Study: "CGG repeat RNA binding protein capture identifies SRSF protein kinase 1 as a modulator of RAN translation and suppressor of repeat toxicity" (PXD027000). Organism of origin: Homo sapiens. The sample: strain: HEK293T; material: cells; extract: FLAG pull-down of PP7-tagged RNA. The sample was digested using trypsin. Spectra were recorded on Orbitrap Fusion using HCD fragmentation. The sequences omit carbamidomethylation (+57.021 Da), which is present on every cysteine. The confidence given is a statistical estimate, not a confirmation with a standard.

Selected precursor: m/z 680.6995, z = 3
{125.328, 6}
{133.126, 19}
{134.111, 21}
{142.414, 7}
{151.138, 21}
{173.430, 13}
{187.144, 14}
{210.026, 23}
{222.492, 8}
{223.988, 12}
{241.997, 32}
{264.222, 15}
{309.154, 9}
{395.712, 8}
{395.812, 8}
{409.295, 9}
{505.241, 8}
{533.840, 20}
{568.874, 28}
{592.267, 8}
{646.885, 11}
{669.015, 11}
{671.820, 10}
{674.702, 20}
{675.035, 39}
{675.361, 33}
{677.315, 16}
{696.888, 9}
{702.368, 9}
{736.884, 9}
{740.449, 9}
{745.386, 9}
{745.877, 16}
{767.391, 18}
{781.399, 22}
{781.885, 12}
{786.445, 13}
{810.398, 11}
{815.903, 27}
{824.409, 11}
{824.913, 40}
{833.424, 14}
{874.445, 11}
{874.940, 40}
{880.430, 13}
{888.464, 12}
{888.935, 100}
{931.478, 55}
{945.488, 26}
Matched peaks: 151.138 -> y1 +K[+4.0251], 264.222 -> y2 +L, 696.888 -> y12++, 702.368 -> b11++, 745.877 -> b12++ +S, 781.399 -> b13++ +A, 824.913 -> b14++ +S, 888.935 -> b15++ +Q, 945.488 -> b16++ +L, 133.126 -> y1-H2O, 134.111 -> y1-NH3, 736.884 -> b12-H2O++, 815.903 -> b14-H2O++, 880.430 -> b15-NH3++, 674.702 -> precursor-H2O+++, 675.035 -> precursor-NH3+++
Suggested sequence: NR[+6.0201]EELGFR[+6.0201]PEYSASQLK[+4.0251]
ID confidence: fairly high, 85%
Intensity explained: 44%
Cleavages seen: 7 of 16
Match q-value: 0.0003
Protein match: Poly [ADP-ribose] polymerase 1 (PARP1, P09874)
Protein positions: 166-182
Taxon: Homo sapiens
Measured neutral mass: 2039.077 Da